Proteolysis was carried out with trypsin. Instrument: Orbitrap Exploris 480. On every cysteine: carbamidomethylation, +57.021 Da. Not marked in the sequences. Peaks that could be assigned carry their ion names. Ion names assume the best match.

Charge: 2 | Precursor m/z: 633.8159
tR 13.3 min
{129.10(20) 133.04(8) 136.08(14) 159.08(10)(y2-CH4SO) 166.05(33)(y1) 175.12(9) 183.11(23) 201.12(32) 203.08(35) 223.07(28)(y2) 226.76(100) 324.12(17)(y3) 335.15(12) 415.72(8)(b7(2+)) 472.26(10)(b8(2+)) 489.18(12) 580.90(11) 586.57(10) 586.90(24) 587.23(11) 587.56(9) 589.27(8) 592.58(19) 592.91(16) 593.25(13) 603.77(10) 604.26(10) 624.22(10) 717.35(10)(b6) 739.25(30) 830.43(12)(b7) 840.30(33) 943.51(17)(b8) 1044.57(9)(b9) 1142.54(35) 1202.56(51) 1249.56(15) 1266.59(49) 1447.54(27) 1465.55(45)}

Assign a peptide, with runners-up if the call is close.
KHDHAQLLTGM[+15.9949]
Probability: 99%

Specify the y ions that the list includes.
y1, y2 and y3.